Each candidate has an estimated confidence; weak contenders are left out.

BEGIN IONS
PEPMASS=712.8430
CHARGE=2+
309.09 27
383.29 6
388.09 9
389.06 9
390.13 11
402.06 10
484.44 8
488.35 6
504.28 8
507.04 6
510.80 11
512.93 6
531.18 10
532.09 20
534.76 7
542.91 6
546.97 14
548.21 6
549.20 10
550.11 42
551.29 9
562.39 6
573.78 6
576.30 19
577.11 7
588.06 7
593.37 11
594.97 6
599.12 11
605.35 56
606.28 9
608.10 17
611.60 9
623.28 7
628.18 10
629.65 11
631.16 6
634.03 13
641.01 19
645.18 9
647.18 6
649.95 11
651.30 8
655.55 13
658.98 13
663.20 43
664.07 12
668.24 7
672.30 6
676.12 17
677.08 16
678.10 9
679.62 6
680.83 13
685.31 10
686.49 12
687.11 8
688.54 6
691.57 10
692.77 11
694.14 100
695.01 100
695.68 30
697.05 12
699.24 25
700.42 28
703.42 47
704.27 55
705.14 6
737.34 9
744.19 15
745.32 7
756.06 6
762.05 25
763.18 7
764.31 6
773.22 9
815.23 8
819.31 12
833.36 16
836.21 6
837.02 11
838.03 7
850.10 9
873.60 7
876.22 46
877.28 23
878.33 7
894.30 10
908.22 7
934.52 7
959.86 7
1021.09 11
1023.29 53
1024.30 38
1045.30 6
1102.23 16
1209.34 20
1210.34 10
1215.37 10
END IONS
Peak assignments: 390.13 y3, 402.06 b3, 531.18 b4-H2O, 532.09 b4-NH3, 549.20 b4, 588.06 b5-H2O, 605.35 y11^2, 645.18 b6-H2O or y6-H2O, 663.20 y6, 664.07 y6 iso1, 703.42 parent-H2O^2, 744.19 b7-H2O or y7-H2O, 762.05 y7 or b7, 819.31 y8, 876.22 y9, 877.28 y9 iso1, 908.22 a9, 1023.29 y10, 1024.30 y10 iso1, 1209.34 y11, 1210.34 y11 iso1
Sequences that fit:
#1 NTWFGGVSSVQDK, probability 99%
Mods: none
Molecular formula: C63H93N17O21
Calculated monoisotopic mass: 1423.6732 Da
Mass error: -1.2 ppm
Explained intensity: 31%
Backbone bonds with an ion: 6 of 12
Measured neutral mass: 1423.671 Da

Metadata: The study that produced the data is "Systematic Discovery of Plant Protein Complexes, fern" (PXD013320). Species: Ceratopteris richardii. Experimental condition: run type: fraction series; material: frond extract; extract: native extract, size exclusion chromatography. Digestion protease: trypsin. The instrument used was Orbitrap Fusion. Fragment m/z values are accurate only to about 0.5.